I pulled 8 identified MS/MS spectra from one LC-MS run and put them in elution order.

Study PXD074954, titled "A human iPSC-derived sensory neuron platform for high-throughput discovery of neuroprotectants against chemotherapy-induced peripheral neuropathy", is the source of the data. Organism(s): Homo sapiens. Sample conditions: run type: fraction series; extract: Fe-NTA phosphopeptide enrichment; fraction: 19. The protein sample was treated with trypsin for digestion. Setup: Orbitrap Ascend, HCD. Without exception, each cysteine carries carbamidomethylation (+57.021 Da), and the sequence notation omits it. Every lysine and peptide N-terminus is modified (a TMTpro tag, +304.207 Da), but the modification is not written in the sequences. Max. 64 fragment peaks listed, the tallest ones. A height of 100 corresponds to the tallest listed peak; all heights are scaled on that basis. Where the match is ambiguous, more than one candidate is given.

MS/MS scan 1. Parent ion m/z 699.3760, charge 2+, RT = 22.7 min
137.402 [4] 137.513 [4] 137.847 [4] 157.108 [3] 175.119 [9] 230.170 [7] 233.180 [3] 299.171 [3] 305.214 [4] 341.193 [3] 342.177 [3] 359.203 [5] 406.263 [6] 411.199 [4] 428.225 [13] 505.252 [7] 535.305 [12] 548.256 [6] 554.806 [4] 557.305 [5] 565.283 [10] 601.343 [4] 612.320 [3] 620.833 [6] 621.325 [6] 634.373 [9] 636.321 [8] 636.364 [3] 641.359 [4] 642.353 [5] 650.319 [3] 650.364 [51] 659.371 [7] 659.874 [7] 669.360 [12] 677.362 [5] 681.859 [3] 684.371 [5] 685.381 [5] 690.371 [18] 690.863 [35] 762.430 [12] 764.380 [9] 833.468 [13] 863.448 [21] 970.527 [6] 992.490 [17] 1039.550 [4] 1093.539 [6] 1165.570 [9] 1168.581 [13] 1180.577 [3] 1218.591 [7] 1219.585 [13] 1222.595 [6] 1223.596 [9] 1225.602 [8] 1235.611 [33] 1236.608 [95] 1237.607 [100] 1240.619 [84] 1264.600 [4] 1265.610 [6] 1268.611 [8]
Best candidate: TEVQAHS(-18.01)PSR
Certainty: 0.90
Monoisotopic mass: 1396.7384 Da | Protein's organism: Homo sapiens
Ions assigned:
m/z 175.119: y1
m/z 359.203: y3
m/z 428.225: y4
m/z 565.283: y5
m/z 636.321: y6
m/z 764.380: y7
m/z 863.448: y8
m/z 992.490: y9
m/z 406.263: b1
m/z 535.305: b2
m/z 634.373: b3
m/z 762.430: b4
m/z 833.468: b5
m/z 970.527: b6
m/z 1039.550: b7
m/z 612.320: b9++
m/z 157.108: y1-H2O
m/z 341.193: y3-H2O
m/z 342.177: y3-NH3
m/z 411.199: y4-NH3
m/z 548.256: y5-NH3
m/z 690.371: precursor-H2O++
m/z 690.863: precursor-NH3++
m/z 299.171: internal VQA
m/z 305.214: whole tag

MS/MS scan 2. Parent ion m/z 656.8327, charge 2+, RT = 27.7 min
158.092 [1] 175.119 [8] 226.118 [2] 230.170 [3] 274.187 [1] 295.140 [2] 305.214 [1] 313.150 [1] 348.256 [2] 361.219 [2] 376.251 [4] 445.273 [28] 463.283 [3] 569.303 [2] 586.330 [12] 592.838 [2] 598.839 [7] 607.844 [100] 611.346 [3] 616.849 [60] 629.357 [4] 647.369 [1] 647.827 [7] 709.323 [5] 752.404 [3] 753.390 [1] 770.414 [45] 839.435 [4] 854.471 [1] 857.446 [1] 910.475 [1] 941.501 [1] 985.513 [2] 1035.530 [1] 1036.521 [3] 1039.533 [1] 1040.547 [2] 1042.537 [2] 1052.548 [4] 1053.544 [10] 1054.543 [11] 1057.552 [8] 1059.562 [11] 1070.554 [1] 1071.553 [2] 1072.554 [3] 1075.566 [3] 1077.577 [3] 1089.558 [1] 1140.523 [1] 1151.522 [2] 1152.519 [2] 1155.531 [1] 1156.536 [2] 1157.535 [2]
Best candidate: AS(+79.97)PSPQSVR
Certainty: 0.99
Monoisotopic mass: 1311.6509 Da | Protein's organism: Homo sapiens | Termini: one end was not made by the enzyme
Ions assigned:
m/z 175.119: y1
m/z 274.187: y2
m/z 361.219: y3
m/z 586.330: y5
m/z 770.414: y7
m/z 376.251: b1
m/z 158.092: y1-NH3
m/z 569.303: y5-NH3
m/z 752.404: y7-H2O
m/z 753.390: y7-NH3
m/z 839.435: y8-H3PO4
m/z 445.273: b2-H3PO4
m/z 629.357: b4-H3PO4
m/z 709.323: b4-H2O
m/z 854.471: b6-H3PO4
m/z 941.501: b7-H3PO4
m/z 348.256: a1
m/z 607.844: precursor-H3PO4++
m/z 647.827: precursor-H2O++
m/z 226.118: internal PQ
m/z 295.140: internal SPQ-H2O
m/z 313.150: internal SPQ
m/z 305.214: whole tag

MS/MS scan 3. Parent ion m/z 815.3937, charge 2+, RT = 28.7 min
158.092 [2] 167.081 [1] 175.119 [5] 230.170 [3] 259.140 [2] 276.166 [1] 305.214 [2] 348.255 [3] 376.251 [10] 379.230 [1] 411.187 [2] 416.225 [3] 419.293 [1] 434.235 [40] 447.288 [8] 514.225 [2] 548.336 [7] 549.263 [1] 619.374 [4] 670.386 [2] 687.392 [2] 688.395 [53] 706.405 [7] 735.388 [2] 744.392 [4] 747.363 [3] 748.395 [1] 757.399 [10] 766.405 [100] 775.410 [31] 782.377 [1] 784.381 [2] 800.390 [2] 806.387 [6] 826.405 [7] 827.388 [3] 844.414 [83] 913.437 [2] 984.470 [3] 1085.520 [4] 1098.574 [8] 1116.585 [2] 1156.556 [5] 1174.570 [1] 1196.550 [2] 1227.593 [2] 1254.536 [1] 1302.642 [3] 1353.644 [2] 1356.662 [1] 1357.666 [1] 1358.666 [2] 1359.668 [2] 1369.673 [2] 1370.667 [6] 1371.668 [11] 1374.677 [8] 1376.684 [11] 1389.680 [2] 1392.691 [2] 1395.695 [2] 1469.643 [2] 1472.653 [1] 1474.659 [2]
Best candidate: AATAS(+79.97)PPTDGTTR
Certainty: 0.99
Monoisotopic mass: 1628.7732 Da | Protein's organism: Homo sapiens | Termini: one end was not made by the enzyme
Ions assigned:
m/z 175.119: y1
m/z 276.166: y2
m/z 434.235: y4
m/z 549.263: y5
m/z 747.363: y7
m/z 844.414: y8
m/z 1254.536: y12
m/z 376.251: b1
m/z 447.288: b2
m/z 548.336: b3
m/z 619.374: b4
m/z 1196.550: b9
m/z 158.092: y1-NH3
m/z 259.140: y2-NH3
m/z 416.225: y4-H2O
m/z 826.405: y8-H2O
m/z 827.388: y8-NH3
m/z 913.437: y9-H3PO4
m/z 984.470: y10-H3PO4
m/z 1085.520: y11-H3PO4
m/z 1156.556: y12-H3PO4
m/z 688.395: b5-H3PO4
m/z 1098.574: b9-H3PO4
m/z 348.255: a1
m/z 419.293: a2
m/z 766.405: precursor-H3PO4++
m/z 806.387: precursor-H2O++
m/z 411.187: internal PPTD
m/z 305.214: whole tag

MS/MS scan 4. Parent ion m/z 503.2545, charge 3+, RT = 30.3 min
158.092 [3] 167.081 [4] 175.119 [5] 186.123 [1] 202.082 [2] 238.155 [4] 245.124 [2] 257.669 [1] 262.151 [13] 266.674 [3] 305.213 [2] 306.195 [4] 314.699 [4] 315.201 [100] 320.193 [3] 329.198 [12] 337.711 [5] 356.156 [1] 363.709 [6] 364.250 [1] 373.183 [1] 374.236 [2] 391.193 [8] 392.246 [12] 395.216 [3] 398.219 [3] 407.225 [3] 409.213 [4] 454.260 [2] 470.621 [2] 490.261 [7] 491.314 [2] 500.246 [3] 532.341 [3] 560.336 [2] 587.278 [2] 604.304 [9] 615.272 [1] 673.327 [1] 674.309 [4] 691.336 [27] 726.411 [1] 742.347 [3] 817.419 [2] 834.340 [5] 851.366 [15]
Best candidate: SVS(-18.01)PCSNVESR
Certainty: 0.90
Monoisotopic mass: 1506.7421 Da | Protein's organism: Homo sapiens
Ions assigned:
m/z 175.119: y1
m/z 262.151: y2
m/z 391.193: y3
m/z 490.261: y4
m/z 604.304: y5
m/z 691.336: y6
m/z 851.366: y7
m/z 392.246: b1
m/z 491.314: b2
m/z 560.336: b3
m/z 817.419: b5
m/z 158.092: y1-NH3
m/z 245.124: y2-NH3
m/z 373.183: y3-H2O
m/z 587.278: y5-NH3
m/z 673.327: y6-H2O
m/z 674.309: y6-NH3
m/z 834.340: y7-NH3
m/z 364.250: a1
m/z 532.341: a3
m/z 167.081: internal S(-18.01)P
m/z 202.082: internal SN
m/z 305.213: whole tag

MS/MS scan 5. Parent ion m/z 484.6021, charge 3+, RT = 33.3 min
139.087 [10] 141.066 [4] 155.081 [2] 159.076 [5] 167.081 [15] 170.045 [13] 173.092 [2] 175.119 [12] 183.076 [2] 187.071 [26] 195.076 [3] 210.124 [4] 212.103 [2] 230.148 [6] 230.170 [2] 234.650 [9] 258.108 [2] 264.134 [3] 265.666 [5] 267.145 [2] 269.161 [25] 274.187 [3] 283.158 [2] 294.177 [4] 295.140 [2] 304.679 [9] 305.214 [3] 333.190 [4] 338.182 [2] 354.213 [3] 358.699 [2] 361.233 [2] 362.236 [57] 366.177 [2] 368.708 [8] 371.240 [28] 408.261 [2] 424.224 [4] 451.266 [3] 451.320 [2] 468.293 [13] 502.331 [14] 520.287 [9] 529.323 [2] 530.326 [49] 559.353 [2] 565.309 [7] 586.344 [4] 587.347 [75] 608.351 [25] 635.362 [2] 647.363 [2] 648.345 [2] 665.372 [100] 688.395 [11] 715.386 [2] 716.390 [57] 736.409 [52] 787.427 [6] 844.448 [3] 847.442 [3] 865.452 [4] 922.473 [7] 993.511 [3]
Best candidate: GPAGEAGAS(-18.01)PPVR
Certainty: 0.90
Monoisotopic mass: 1450.7853 Da | Protein's organism: Homo sapiens
Ions assigned:
m/z 175.119: y1
m/z 274.187: y2
m/z 371.240: y3
m/z 468.293: y4
m/z 234.650: y4++
m/z 269.161: y5++
m/z 608.351: y6
m/z 304.679: y6++
m/z 665.372: y7
m/z 333.190: y7++
m/z 736.409: y8
m/z 368.708: y8++
m/z 865.452: y9
m/z 922.473: y10
m/z 993.511: y11
m/z 362.236: b1
m/z 530.326: b3
m/z 587.347: b4
m/z 716.390: b5
m/z 787.427: b6
m/z 844.448: b7
m/z 354.213: y3-NH3
m/z 451.266: y4-NH3
m/z 520.287: y5-NH3
m/z 647.363: y7-H2O
m/z 648.345: y7-NH3
m/z 847.442: y9-H2O
m/z 424.224: y9-H2O++
m/z 502.331: a3
m/z 559.353: a4
m/z 688.395: a5
m/z 139.087: internal S(-18.01)P-CO
m/z 141.066: internal AS(-18.01)
m/z 159.076: internal GE-CO
m/z 167.081: internal S(-18.01)P
m/z 187.071: internal GE
m/z 258.108: internal AGE
m/z 264.134: internal S(-18.01)PP
m/z 295.140: internal GAS(-18.01)P
m/z 305.214: whole tag

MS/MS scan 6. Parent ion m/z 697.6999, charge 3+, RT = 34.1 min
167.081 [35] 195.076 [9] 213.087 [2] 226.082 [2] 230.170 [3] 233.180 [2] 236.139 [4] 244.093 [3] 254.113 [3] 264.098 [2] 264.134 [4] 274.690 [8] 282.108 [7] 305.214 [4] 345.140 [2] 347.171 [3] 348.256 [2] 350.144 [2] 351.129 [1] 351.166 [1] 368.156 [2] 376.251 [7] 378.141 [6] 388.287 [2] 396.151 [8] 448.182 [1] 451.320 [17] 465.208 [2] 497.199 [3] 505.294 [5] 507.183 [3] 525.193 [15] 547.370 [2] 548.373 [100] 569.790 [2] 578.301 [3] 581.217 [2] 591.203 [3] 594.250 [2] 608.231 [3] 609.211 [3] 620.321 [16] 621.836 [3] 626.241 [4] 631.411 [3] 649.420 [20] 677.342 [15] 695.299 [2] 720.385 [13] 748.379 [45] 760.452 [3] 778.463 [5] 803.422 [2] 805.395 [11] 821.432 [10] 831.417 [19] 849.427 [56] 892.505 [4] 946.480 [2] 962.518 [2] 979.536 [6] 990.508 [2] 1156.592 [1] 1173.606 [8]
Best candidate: AEDGATPS(-18.01)PSNETPK
Certainty: 0.85
Close rivals: anything else (0.15)
Monoisotopic mass: 2090.0777 Da | Protein's organism: Homo sapiens
Ions assigned:
m/z 451.320: y1
m/z 548.373: y2
m/z 274.690: y2++
m/z 649.420: y3
m/z 778.463: y4
m/z 892.505: y5
m/z 979.536: y6
m/z 621.836: y9++
m/z 376.251: b1
m/z 505.294: b2
m/z 620.321: b3
m/z 677.342: b4
m/z 748.379: b5
m/z 849.427: b6
m/z 946.480: b7
m/z 631.411: y3-H2O
m/z 760.452: y4-H2O
m/z 962.518: y6-NH3
m/z 831.417: b6-H2O
m/z 348.256: a1
m/z 720.385: a5
m/z 821.432: a6
m/z 167.081: internal PS(-18.01)
m/z 226.082: internal NE-H2O
m/z 244.093: internal NE
m/z 254.113: internal S(-18.01)PS
m/z 264.134: internal PS(-18.01)P
m/z 345.140: internal NET
m/z 351.166: internal PS(-18.01)PS
m/z 368.156: internal S(-18.01)PSN
m/z 465.208: internal PS(-18.01)PSN
m/z 594.250: internal PS(-18.01)PSNE
m/z 305.214: whole tag

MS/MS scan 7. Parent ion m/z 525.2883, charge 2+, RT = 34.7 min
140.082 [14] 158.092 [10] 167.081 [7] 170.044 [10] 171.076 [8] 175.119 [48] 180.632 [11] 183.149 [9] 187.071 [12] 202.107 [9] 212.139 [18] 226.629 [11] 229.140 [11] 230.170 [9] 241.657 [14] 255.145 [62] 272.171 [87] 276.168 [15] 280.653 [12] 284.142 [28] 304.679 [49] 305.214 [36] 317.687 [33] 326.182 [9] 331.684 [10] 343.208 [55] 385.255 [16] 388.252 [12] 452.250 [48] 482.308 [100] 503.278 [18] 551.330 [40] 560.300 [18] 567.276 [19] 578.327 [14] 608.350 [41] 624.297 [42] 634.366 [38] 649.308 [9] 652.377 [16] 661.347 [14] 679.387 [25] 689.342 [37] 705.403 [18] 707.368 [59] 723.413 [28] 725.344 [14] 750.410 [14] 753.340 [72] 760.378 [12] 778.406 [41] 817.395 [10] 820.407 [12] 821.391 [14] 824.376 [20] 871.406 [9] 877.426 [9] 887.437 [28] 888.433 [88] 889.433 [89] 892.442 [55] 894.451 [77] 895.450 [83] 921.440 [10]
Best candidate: GS(-18.01)FEAPR
Certainty: 0.85
Close rivals: anything else (0.15)
Monoisotopic mass: 1048.5626 Da | Protein's organism: Homo sapiens
Ions assigned:
m/z 175.119: y1
m/z 272.171: y2
m/z 343.208: y3
m/z 578.327: b3
m/z 707.368: b4
m/z 778.406: b5
m/z 158.092: y1-NH3
m/z 255.145: y2-NH3
m/z 326.182: y3-NH3
m/z 750.410: a5
m/z 305.214: whole tag

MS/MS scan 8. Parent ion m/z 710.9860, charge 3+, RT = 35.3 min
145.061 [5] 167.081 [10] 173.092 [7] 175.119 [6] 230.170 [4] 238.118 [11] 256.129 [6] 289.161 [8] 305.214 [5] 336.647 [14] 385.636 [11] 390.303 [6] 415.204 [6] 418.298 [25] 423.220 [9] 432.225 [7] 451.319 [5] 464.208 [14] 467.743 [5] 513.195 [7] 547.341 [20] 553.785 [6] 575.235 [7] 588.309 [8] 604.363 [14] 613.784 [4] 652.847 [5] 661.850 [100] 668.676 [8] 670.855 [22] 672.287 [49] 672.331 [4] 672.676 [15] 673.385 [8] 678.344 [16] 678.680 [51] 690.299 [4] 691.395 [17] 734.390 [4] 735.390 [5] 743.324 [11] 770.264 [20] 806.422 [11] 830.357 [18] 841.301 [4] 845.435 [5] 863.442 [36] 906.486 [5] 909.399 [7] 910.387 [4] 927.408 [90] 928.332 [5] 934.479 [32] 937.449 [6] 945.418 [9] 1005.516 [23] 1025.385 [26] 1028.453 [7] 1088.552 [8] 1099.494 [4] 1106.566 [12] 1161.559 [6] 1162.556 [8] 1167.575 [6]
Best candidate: IEGSN(+0.98)GAATPSAPCGS(+79.97)GGR
Certainty: 0.90
Monoisotopic mass: 2129.9374 Da | Protein's organism: Homo sapiens
Ions assigned:
m/z 175.119: y1
m/z 289.161: y3
m/z 770.264: y7
m/z 385.636: y7++
m/z 841.301: y8
m/z 928.332: y9
m/z 1025.385: y10
m/z 513.195: y10++
m/z 418.298: b1
m/z 547.341: b2
m/z 604.363: b3
m/z 691.395: b4
m/z 806.422: b5
m/z 863.442: b6
m/z 934.479: b7
m/z 1005.516: b8
m/z 1106.566: b9
m/z 415.204: y5-H3PO4
m/z 575.235: y6-H3PO4
m/z 672.287: y7-H3PO4
m/z 336.647: y7-H3PO4++
m/z 743.324: y8-H3PO4
m/z 830.357: y9-H3PO4
m/z 927.408: y10-H3PO4
m/z 464.208: y10-H3PO4++
m/z 1028.453: y11-H3PO4
m/z 1099.494: y12-H3PO4
m/z 673.385: b4-H2O
m/z 845.435: b6-H2O
m/z 1088.552: b9-H2O
m/z 390.303: a1
m/z 906.486: a7
m/z 145.061: internal GS
m/z 173.092: internal AT
m/z 238.118: internal PSA-H2O
m/z 256.129: internal PSA
m/z 305.214: whole tag